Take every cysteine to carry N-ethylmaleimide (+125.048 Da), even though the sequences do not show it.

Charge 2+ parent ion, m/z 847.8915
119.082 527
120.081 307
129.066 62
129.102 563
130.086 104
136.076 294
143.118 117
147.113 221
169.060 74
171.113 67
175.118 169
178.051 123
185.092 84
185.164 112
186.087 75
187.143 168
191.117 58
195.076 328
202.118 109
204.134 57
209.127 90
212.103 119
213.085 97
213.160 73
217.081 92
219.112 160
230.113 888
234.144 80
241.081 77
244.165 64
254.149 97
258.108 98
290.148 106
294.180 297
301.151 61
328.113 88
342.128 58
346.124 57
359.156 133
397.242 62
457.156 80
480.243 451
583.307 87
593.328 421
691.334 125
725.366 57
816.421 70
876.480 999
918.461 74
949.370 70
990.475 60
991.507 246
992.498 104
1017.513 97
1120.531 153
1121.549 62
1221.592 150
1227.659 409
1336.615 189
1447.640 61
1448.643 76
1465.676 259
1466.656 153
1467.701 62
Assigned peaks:
y1 +K	147.11
y2 +F	294.18
y4 +GE	480.24
y5 +I	593.33
y8 +PSV	876.48
y9 +D	991.51
y11 +TE	1221.59
y12 +D	1336.62
y13 +E	1465.68
b2 +TQ	230.11
b3 +E	359.16
y1-18	129.10
y1-17	130.09
y13-18	1447.64
y13-17	1448.64
b2-18	212.10
b2-17	213.09
b3-17	342.13
b4-17	457.16
a2	202.12
int(IG-28)	143.12
int(IG)	171.11
int(PS)	185.09
int(VI-28)	185.16
int(VI)	213.16
int(DT)	217.08
int(QE)	258.11
int(EDT-18)	328.11
int(EDT)	346.12
int(PSVI)	397.24
int(PSVIGE)	583.31
imm(F)	120.08
Ranked matches: {"TQEDTEDPSVIGEFK": "almost certain, 99%"}
PTMs: none | Calculated mass: 1693.7683 Da | Mass error: +0.1 ppm | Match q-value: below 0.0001

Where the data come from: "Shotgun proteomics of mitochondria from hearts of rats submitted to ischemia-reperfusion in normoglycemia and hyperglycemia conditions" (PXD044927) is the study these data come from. Organism: Rattus norvegicus. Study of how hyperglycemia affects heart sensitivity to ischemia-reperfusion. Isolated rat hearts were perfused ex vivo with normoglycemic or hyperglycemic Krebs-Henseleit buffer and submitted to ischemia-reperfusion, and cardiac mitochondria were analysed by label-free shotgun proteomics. Conditions of this sample: material: cardiac mitochondria; treatment: ex vivo ischemia-reperfusion; medium: hyperglycemic Krebs-Henseleit buffer. Digestion: trypsin. Instrument | Q Exactive HF.